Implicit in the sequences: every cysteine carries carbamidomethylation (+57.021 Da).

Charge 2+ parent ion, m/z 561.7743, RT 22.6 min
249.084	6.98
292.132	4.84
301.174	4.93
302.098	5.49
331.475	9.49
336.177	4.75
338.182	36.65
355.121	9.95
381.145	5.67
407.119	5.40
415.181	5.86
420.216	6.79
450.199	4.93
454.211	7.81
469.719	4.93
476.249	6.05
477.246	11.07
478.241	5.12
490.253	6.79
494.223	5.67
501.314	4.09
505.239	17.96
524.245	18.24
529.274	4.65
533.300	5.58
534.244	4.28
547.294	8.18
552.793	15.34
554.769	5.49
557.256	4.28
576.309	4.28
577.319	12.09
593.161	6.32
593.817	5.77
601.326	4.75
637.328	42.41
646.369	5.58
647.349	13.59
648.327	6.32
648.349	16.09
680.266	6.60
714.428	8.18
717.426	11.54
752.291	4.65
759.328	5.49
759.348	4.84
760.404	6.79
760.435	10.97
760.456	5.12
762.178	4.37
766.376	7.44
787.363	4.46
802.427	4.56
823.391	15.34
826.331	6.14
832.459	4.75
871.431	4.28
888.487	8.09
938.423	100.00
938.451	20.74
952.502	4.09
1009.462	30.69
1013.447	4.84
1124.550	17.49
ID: IAN[Deamidated]GELADYR (high)
Chemical formula: C48H75N13O18
Share of listed intensity explained: 43%
Bonds covered: 7 of 9
Protein: DgoK, 2-dehydro-3-deoxygalactonokinase (dgoK, Q579F6)
Species: Brucella abortus
Precursor neutral mass: 1121.534 Da
Stretches of unproven order: A7-D8, Y9-R10
Peak assignments:
249.084	6.98 <none>
292.132	4.84 <none>
301.174	4.93 <none>
302.098	5.49 <internal-N[Deamidated]GE>
331.475	9.49 <none>
336.177	4.75 <none>
338.182	36.65 <y2>
355.121	9.95 <none>
381.145	5.67 <none>
407.119	5.40 <none>
415.181	5.86 <internal-N[Deamidated]GEL>
420.216	6.79 <none>
450.199	4.93 <none>
454.211	7.81 <none>
469.719	4.93 <y8++>
476.249	6.05 <none>
477.246	11.07 <none>
478.241	5.12 <none>
490.253	6.79 <none>
494.223	5.67 <none>
501.314	4.09 <none>
505.239	17.96 <y9++>
524.245	18.24 <y4>
529.274	4.65 <none>
533.300	5.58 <none>
534.244	4.28 <none>
547.294	8.18 <none>
552.793	15.34 <none>
554.769	5.49 <none>
557.256	4.28 <none>
576.309	4.28 <none>
577.319	12.09 <none>
593.161	6.32 <none>
593.817	5.77 <none>
601.326	4.75 <none>
637.328	42.41 <y5>
646.369	5.58 <none>
647.349	13.59 <none>
648.327	6.32 <none>
648.349	16.09 <none>
680.266	6.60 <none>
714.428	8.18 <none>
717.426	11.54 <none>
752.291	4.65 <none>
759.328	5.49 <none>
759.348	4.84 <none>
760.404	6.79 <none>
760.435	10.97 <none>
760.456	5.12 <none>
762.178	4.37 <none>
766.376	7.44 <y6>
787.363	4.46 <none>
802.427	4.56 <none>
823.391	15.34 <y7>
826.331	6.14 <none>
832.459	4.75 <none>
871.431	4.28 <none>
888.487	8.09 <none>
938.423	100.00 <y8>
938.451	20.74 <none>
952.502	4.09 <none>
1009.462	30.69 <y9>
1013.447	4.84 <none>
1124.550	17.49 <none>

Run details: The sample material stems from Brucella abortus. Digestion enzyme: trypsin. Instrument used: timsTOF Pro.